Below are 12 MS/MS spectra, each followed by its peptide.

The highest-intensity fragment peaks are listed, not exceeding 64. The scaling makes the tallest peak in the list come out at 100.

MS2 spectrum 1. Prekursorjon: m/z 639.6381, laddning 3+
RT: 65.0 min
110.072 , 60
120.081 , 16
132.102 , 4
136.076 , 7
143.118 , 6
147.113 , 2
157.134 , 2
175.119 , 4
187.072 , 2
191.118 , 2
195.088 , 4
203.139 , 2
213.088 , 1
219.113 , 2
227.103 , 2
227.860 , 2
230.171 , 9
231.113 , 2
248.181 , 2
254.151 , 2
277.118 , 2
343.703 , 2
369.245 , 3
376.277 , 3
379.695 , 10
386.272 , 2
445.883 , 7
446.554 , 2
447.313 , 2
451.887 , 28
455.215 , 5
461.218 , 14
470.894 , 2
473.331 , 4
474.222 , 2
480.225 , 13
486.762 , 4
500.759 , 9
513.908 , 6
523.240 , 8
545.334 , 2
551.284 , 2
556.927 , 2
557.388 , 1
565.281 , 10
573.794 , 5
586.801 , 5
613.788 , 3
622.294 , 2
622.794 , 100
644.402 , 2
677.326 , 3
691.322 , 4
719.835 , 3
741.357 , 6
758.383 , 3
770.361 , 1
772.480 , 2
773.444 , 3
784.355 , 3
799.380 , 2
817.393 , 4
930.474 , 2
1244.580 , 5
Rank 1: (+229.16)-RPC(+57.02)DLEEDHGEFAI
Conf.: 99%
Competing matches: -
Modified residues: a TMT 6/10/11-plex tag on the N-terminus and carbamidomethylation on C3
Precursor error: -0.6 ppm
Explained peaks: 110.072 -> Imm-H; 120.081 -> Imm-F; 132.102 -> y1; 187.072 -> internal-GE; 191.118 -> internal-FA-CO; 195.088 -> internal-HG; 203.139 -> y2; 219.113 -> internal-FA; 230.171 -> whole tag; 277.118 -> internal-EF; 379.695 -> b4++; 386.272 -> b1; 500.759 -> b6++; 565.281 -> b7++; 613.788 -> b8-H2O++; 622.794 -> b8++; 691.322 -> b9++; 719.835 -> b10++; 741.357 -> b4-NH3; 758.383 -> b4; 784.355 -> b11++; 1244.580 -> b8

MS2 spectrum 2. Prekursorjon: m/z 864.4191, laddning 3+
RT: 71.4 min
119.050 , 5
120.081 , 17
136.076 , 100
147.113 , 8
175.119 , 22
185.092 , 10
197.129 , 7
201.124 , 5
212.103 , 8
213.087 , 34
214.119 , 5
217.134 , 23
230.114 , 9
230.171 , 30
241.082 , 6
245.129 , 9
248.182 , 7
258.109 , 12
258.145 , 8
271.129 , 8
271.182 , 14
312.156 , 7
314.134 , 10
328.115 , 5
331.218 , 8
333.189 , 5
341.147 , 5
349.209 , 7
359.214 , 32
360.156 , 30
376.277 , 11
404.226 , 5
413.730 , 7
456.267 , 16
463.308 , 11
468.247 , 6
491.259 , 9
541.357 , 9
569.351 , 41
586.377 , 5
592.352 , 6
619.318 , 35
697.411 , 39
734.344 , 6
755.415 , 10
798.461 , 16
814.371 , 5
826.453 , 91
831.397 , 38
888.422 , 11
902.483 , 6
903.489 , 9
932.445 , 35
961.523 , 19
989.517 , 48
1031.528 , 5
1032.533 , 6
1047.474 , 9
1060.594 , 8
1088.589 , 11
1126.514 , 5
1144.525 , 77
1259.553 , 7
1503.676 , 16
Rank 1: (+229.16)-EPIQEYVPFDPDTPDQSASAR
Conf.: 99%
Competing matches: -
Modified residues: a TMT 6/10/11-plex tag on the N-terminus
Precursor error: -1.4 ppm
Explained peaks: 120.081 -> Imm-F; 136.076 -> Imm-Y; 175.119 -> y1; 185.092 -> internal-DP-CO; 197.129 -> internal-VP; 212.103 -> internal-ASA-H2O; 213.087 -> internal-DP; 217.134 -> internal-PF-CO; 230.114 -> internal-ASA; 230.171 -> whole tag; 245.129 -> internal-PF; 258.109 -> internal-QE; 314.134 -> internal-PDT; 328.115 -> internal-DPD; 331.218 -> a1; 333.189 -> y3; 341.147 -> internal-PDQ; 359.214 -> b1; 360.156 -> internal-PFD; 404.226 -> y4; 456.267 -> b2; 468.247 -> internal-PIQE; 491.259 -> y5; 541.357 -> a3; 569.351 -> b3; 619.318 -> y6; 697.411 -> b4; 734.344 -> y7; 798.461 -> a5; 814.371 -> y8-NH3; 826.453 -> b5; 831.397 -> y8; 932.445 -> y9; 961.523 -> a6; 989.517 -> b6; 1047.474 -> y10; 1060.594 -> a7; 1088.589 -> b7; 1126.514 -> y11-H2O; 1144.525 -> y11; 1259.553 -> y12; 1503.676 -> y14

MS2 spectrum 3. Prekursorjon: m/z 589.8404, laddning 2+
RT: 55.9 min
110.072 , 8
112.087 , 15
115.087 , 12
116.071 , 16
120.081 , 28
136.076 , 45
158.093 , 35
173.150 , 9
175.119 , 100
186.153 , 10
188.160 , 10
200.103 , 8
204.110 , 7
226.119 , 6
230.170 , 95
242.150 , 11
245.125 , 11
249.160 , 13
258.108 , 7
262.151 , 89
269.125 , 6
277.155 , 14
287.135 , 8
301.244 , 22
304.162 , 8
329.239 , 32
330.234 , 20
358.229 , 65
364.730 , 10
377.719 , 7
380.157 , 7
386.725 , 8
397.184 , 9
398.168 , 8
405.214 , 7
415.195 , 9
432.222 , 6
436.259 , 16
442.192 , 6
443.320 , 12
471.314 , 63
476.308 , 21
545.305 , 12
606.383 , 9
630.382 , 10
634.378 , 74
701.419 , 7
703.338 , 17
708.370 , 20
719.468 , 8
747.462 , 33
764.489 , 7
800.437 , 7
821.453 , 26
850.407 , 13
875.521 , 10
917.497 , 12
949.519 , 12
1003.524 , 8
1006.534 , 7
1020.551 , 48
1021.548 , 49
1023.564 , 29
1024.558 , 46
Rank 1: (+229.16)-QIYLQER
Conf.: 99%
Competing matches: -
Modified residues: a TMT 6/10/11-plex tag on the N-terminus
Precursor error: +0.4 ppm
Explained peaks: 112.087 -> Imm-R-NH3; 136.076 -> Imm-Y; 158.093 -> y1-NH3; 175.119 -> y1; 230.170 -> whole tag; 242.150 -> internal-LQ; 249.160 -> internal-IY-CO; 258.108 -> internal-QE; 277.155 -> internal-IY; 287.135 -> y2-NH3; 304.162 -> y2; 330.234 -> a1; 358.229 -> b1; 405.214 -> internal-YLQ; 415.195 -> y3-NH3; 432.222 -> y3; 443.320 -> a2; 471.314 -> b2; 545.305 -> y4; 606.383 -> a3; 634.378 -> b3; 708.370 -> y5; 719.468 -> a4; 747.462 -> b4; 821.453 -> y6; 875.521 -> b5

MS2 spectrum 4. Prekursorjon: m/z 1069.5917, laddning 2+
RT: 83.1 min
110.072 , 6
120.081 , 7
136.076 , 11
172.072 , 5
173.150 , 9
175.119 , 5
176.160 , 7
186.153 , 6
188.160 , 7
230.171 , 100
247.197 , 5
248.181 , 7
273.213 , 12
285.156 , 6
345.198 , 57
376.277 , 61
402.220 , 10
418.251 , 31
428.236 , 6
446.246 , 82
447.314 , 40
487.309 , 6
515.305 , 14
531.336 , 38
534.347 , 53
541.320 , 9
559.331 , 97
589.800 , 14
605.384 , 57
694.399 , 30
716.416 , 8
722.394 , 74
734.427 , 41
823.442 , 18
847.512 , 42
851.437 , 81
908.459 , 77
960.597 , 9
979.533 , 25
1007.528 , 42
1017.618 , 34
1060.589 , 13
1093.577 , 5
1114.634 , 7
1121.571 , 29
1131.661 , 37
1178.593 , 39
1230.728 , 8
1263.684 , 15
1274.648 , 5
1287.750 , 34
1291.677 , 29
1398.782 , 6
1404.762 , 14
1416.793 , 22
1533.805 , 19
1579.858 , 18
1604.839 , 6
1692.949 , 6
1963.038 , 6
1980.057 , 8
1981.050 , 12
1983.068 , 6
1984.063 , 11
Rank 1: (+229.16)-DTLYEGVNGLLEASAK(+229.16)
Conf.: 99%
Competing matches: -
Modified residues: a TMT 6/10/11-plex tag on the N-terminus and a TMT 6/10/11-plex tag on K16
Precursor error: +0.7 ppm
Explained peaks: 136.076 -> Imm-Y; 172.072 -> internal-NG; 230.171 -> whole tag; 285.156 -> internal-NGL; 345.198 -> b1; 376.277 -> y1; 418.251 -> a2; 428.236 -> b2-H2O; 446.246 -> b2; 447.314 -> y2; 531.336 -> a3; 534.347 -> y3; 541.320 -> b3-H2O; 559.331 -> b3; 605.384 -> y4; 694.399 -> a4; 716.416 -> y5-H2O; 722.394 -> b4; 734.427 -> y5; 823.442 -> a5; 847.512 -> y6; 851.437 -> b5; 908.459 -> b6; 960.597 -> y7; 979.533 -> a7; 1007.528 -> b7; 1017.618 -> y8; 1060.589 -> precursor-H2O++; 1093.577 -> a8; 1114.634 -> y9-NH3; 1121.571 -> b8; 1131.661 -> y9; 1178.593 -> b9; 1230.728 -> y10; 1263.684 -> a10; 1274.648 -> b10-NH3; 1287.750 -> y11; 1291.677 -> b10; 1398.782 -> y12-H2O; 1404.762 -> b11; 1416.793 -> y12; 1533.805 -> b12; 1579.858 -> y13; 1604.839 -> b13; 1692.949 -> y14

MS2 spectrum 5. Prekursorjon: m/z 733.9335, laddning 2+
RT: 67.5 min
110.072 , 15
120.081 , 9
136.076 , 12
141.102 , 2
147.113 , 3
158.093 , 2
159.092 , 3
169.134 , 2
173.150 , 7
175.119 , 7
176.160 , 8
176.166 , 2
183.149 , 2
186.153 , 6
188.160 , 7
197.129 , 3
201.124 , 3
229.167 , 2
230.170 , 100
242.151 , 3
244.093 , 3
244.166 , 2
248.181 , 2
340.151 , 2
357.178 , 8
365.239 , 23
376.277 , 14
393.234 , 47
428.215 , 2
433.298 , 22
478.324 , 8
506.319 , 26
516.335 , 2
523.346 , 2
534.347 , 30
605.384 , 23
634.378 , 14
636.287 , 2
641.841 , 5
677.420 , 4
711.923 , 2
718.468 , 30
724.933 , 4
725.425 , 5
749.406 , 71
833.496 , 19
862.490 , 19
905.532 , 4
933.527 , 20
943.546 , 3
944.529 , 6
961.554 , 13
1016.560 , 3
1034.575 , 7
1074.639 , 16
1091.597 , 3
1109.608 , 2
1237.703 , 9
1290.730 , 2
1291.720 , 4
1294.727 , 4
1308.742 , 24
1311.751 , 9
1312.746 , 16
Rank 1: (+229.16)-YLQDLATGK(+229.16)
Conf.: 99%
Competing matches: -
Modified residues: a TMT 6/10/11-plex tag on the N-terminus and a TMT 6/10/11-plex tag on K9
Precursor error: -1.5 ppm
Explained peaks: 136.076 -> Imm-Y; 230.170 -> whole tag; 242.151 -> internal-LQ; 244.093 -> internal-QD; 357.178 -> internal-LQD; 365.239 -> a1; 376.277 -> y1; 393.234 -> b1; 428.215 -> internal-QDLA; 433.298 -> y2; 478.324 -> a2; 506.319 -> b2; 516.335 -> y3-H2O; 534.347 -> y3; 605.384 -> y4; 634.378 -> b3; 718.468 -> y5; 724.933 -> precursor-H2O++; 725.425 -> precursor-NH3++; 749.406 -> b4; 833.496 -> y6; 862.490 -> b5; 905.532 -> a6; 933.527 -> b6; 943.546 -> y7-H2O; 944.529 -> y7-NH3; 961.554 -> y7; 1016.560 -> b7-H2O; 1034.575 -> b7; 1074.639 -> y8; 1091.597 -> b8

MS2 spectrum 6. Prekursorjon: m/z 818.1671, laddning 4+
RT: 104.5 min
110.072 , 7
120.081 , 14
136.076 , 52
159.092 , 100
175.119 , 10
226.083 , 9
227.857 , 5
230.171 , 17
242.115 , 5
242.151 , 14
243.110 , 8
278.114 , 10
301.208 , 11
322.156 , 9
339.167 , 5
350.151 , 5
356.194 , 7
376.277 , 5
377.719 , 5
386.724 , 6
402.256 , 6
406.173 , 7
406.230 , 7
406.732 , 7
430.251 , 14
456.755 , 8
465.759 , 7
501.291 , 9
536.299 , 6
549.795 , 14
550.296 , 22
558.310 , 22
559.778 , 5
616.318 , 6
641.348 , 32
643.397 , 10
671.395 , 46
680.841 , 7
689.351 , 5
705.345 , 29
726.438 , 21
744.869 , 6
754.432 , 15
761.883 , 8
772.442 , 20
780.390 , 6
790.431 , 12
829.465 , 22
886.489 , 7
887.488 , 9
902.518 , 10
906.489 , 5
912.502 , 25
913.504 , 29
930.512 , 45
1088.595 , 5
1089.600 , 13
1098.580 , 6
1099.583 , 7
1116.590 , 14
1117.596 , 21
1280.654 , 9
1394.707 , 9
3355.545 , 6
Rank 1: (+229.16)-RPEYNDNIEQALQQGFLDIDYVMLR
Conf.: 90%
Competing matches: -
Modified residues: a TMT 6/10/11-plex tag on the N-terminus
Precursor error: +0.1 ppm
Explained peaks: 120.081 -> Imm-F; 136.076 -> Imm-Y; 175.119 -> y1; 230.171 -> whole tag; 501.291 -> y4-NH3; 559.778 -> b7++; 616.318 -> b8++; 680.841 -> b9++; 744.869 -> b10++; 780.390 -> b11++

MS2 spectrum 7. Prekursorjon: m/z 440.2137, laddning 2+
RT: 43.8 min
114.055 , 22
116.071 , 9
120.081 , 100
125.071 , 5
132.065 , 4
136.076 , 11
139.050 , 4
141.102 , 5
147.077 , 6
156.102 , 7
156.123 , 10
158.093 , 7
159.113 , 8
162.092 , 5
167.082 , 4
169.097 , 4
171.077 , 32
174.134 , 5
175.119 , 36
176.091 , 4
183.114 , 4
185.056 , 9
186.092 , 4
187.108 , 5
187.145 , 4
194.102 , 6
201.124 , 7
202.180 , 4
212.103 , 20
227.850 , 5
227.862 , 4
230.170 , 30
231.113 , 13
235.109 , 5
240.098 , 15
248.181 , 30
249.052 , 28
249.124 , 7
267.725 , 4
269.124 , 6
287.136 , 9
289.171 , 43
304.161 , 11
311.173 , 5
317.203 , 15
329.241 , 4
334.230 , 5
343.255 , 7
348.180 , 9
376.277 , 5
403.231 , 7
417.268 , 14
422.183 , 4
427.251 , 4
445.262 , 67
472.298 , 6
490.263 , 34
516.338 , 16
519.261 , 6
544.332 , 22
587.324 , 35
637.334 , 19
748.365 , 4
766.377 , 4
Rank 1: (+42.01)-AEFSVER
Conf.: 99%
Competing matches: -
Modified residues: acetylation on the N-terminus
Precursor error: -0.6 ppm
Explained peaks: 114.055 -> b1; 120.081 -> Imm-F; 158.093 -> y1-NH3; 175.119 -> y1; 287.136 -> y2-NH3; 304.161 -> y2; 403.231 -> y3; 490.263 -> y4; 637.334 -> y5; 748.365 -> y6-H2O; 766.377 -> y6

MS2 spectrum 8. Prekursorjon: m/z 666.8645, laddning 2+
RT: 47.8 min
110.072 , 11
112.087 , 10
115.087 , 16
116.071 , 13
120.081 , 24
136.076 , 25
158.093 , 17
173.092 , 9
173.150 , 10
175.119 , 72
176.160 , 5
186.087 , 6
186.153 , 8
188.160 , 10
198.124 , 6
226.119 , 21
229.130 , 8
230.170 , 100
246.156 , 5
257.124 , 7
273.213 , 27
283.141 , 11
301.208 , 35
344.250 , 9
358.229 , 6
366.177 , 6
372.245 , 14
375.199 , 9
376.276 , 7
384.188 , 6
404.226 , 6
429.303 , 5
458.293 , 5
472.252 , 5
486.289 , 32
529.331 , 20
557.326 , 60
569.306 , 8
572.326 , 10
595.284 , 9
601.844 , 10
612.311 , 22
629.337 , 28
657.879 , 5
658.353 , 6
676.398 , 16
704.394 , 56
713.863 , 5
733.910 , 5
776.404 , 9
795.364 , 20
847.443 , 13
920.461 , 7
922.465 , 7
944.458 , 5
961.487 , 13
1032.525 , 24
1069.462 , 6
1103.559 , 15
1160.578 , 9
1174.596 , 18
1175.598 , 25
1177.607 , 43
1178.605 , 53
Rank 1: (+229.16)-AANAFPQGTAR
Conf.: 99%
Competing matches: -
Modified residues: a TMT 6/10/11-plex tag on the N-terminus
Precursor error: -0.3 ppm
Explained peaks: 112.087 -> Imm-R-NH3; 120.081 -> Imm-F; 158.093 -> y1-NH3; 173.092 -> internal-TA; 175.119 -> y1; 186.087 -> internal-AN; 198.124 -> internal-PQ-CO; 226.119 -> internal-PQ; 229.130 -> y2-NH3; 230.170 -> whole tag; 246.156 -> y2; 257.124 -> internal-ANA; 273.213 -> a1; 283.141 -> internal-PQG; 301.208 -> b1; 344.250 -> a2; 372.245 -> b2; 384.188 -> internal-PQGT; 404.226 -> y4; 458.293 -> a3; 486.289 -> b3; 529.331 -> a4; 557.326 -> b4; 612.311 -> y6-NH3; 629.337 -> y6; 658.353 -> precursor-NH3++; 676.398 -> a5; 704.394 -> b5; 776.404 -> y7; 847.443 -> y8; 944.458 -> y9-NH3; 961.487 -> y9; 1032.525 -> y10

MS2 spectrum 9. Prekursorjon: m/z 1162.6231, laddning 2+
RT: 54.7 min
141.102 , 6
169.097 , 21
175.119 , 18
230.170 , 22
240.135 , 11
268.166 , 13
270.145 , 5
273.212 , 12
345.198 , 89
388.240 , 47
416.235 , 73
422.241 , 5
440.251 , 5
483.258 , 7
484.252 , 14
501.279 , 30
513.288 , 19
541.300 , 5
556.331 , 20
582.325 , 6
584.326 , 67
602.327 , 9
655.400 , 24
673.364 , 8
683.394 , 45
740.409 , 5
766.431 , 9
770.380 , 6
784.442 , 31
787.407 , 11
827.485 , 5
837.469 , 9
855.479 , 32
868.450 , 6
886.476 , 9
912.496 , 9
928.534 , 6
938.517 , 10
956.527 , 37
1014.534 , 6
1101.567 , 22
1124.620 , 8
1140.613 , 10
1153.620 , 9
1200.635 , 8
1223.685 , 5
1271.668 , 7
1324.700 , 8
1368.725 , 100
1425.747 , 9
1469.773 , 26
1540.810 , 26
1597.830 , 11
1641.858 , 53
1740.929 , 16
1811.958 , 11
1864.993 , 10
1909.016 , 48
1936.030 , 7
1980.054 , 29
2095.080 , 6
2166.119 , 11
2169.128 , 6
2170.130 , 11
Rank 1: (+229.16)-DAPAVTATPAVSQVNATPAASR
Conf.: 99%
Competing matches: -
Modified residues: a TMT 6/10/11-plex tag on the N-terminus
Precursor error: -0.8 ppm
Explained peaks: 141.102 -> internal-AP-CO; 169.097 -> internal-AP; 175.119 -> y1; 230.170 -> whole tag; 240.135 -> internal-APA; 268.166 -> internal-PAV; 270.145 -> internal-ATP; 345.198 -> b1; 388.240 -> a2; 416.235 -> b2; 440.251 -> internal-PAVTA; 483.258 -> internal-PAVSQ; 484.252 -> y5-NH3; 501.279 -> y5; 513.288 -> b3; 541.300 -> internal-PAVTAT; 556.331 -> a4; 582.325 -> internal-PAVSQV; 584.326 -> b4; 602.327 -> y6; 655.400 -> a5; 673.364 -> y7; 683.394 -> b5; 766.431 -> b6-H2O; 770.380 -> y8-NH3; 784.442 -> b6; 787.407 -> y8; 827.485 -> a7; 837.469 -> b7-H2O; 855.479 -> b7; 886.476 -> y9; 928.534 -> a8; 938.517 -> b8-H2O; 956.527 -> b8; 1014.534 -> y10; 1101.567 -> y11; 1124.620 -> b10; 1153.620 -> precursor-H2O++; 1200.635 -> y12; 1223.685 -> b11; 1271.668 -> y13; 1368.725 -> y14; 1469.773 -> y15; 1540.810 -> y16; 1641.858 -> y17; 1740.929 -> y18; 1811.958 -> y19; 1909.016 -> y20; 1980.054 -> y21

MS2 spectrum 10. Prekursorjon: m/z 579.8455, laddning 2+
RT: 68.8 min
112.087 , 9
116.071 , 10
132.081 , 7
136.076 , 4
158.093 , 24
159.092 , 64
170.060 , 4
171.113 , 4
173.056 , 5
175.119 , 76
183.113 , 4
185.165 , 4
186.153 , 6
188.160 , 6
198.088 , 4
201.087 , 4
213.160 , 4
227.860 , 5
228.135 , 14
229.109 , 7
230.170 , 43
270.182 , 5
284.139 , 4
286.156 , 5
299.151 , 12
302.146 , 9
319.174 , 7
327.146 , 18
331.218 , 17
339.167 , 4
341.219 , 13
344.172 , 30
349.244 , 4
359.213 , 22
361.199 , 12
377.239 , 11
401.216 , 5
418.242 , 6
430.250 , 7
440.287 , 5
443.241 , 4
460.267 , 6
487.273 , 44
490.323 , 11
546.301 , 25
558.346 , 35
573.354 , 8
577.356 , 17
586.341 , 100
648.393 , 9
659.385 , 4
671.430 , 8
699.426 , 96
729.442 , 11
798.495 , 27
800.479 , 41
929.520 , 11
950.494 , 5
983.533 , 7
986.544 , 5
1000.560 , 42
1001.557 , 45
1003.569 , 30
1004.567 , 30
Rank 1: (+229.16)-EAGVLVWR
Conf.: 99%
Competing matches: -
Modified residues: a TMT 6/10/11-plex tag on the N-terminus
Precursor error: +0.4 ppm
Explained peaks: 112.087 -> Imm-R-NH3; 158.093 -> y1-NH3; 159.092 -> Imm-W; 175.119 -> y1; 185.165 -> internal-VL-CO; 213.160 -> internal-VL; 228.135 -> internal-AGV; 230.170 -> whole tag; 270.182 -> internal-GVL; 286.156 -> internal-VW; 331.218 -> a1; 341.219 -> internal-AGVL; 344.172 -> y2-NH3; 359.213 -> b1; 361.199 -> y2; 430.250 -> b2; 443.241 -> y3-NH3; 460.267 -> y3; 487.273 -> b3; 558.346 -> a4; 573.354 -> y4; 586.341 -> b4; 671.430 -> a5; 699.426 -> b5; 729.442 -> y6; 798.495 -> b6; 800.479 -> y7

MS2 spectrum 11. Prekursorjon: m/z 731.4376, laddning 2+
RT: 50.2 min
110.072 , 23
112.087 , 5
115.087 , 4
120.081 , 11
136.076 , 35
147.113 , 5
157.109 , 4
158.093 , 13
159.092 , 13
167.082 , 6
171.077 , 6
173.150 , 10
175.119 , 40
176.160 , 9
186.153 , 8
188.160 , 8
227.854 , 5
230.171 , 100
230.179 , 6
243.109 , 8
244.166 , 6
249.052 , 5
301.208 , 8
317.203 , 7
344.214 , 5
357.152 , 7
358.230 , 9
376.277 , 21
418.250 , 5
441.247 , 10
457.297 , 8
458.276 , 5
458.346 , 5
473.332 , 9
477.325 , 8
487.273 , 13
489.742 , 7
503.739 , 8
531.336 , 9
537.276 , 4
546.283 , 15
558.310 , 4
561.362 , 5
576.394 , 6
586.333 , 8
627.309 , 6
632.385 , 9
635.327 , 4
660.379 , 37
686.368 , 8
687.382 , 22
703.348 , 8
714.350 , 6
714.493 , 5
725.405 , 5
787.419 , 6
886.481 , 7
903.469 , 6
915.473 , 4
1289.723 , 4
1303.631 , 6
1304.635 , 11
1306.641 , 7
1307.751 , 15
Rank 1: (+229.16)-AADAQTVVTK(+229.16)
Conf.: 90%
Competing matches: -
Modified residues: a TMT 6/10/11-plex tag on the N-terminus and a TMT 6/10/11-plex tag on K10
Precursor error: +0.1 ppm
Explained peaks: 230.171 -> whole tag; 301.208 -> b1; 376.277 -> y1; 477.325 -> y2; 487.273 -> b3; 558.310 -> b4; 576.394 -> y3; 686.368 -> b5; 787.419 -> b6; 886.481 -> b7

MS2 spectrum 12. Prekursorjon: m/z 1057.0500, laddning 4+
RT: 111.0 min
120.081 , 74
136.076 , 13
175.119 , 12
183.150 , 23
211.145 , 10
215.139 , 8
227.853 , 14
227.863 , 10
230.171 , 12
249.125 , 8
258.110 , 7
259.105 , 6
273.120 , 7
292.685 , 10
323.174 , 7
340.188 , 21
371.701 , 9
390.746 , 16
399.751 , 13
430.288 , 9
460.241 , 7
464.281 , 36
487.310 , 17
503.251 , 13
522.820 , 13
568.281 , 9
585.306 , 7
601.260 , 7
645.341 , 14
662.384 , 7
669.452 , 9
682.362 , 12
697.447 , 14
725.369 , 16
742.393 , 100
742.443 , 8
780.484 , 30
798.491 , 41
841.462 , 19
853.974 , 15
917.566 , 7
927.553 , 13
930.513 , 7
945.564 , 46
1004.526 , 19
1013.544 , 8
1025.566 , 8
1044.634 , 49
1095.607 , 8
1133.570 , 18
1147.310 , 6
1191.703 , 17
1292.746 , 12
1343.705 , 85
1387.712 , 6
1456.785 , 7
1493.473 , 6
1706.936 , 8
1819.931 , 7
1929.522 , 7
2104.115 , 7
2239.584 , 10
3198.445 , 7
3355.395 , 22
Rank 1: (+229.16)-SIGPLTFVFTGSGNVSQGAQEVFSELPIEYVPPEMLR
Conf.: 99%
Competing matches: -
Modified residues: a TMT 6/10/11-plex tag on the N-terminus
Precursor error: +1.3 ppm
Explained peaks: 120.081 -> Imm-F; 136.076 -> Imm-Y; 175.119 -> y1; 183.150 -> internal-PL-CO; 211.145 -> internal-PL; 215.139 -> internal-LT; 230.171 -> whole tag; 249.125 -> internal-TF; 258.110 -> internal-QE; 259.105 -> internal-SGN; 273.120 -> internal-SQG; 323.174 -> y5++; 340.188 -> internal-ELP; 371.701 -> y6++; 430.288 -> b2; 487.310 -> b3; 503.251 -> internal-PIEY; 568.281 -> internal-PPEML; 645.341 -> y5; 669.452 -> a5; 697.447 -> b5; 725.369 -> y6-NH3; 742.393 -> y6; 780.484 -> b6-H2O; 798.491 -> b6; 841.462 -> y7; 917.566 -> a7; 927.553 -> b7-H2O; 945.564 -> b7; 1004.526 -> y8; 1044.634 -> b8; 1133.570 -> y9; 1191.703 -> b9; 1292.746 -> b10; 1343.705 -> y11; 1456.785 -> y12; 1706.936 -> b15; 1819.931 -> y15

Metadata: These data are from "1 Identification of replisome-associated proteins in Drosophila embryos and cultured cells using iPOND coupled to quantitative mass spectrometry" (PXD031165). The sample comes from Drosophila melanogaster. Experimental condition: extract: iPOND streptavidin pull-down of EdU-labelled nascent chromatin; multiplexed conditions: EdU pulse and thymidine chase replicates. The sample was digested using trypsin. The fragmentation method was HCD.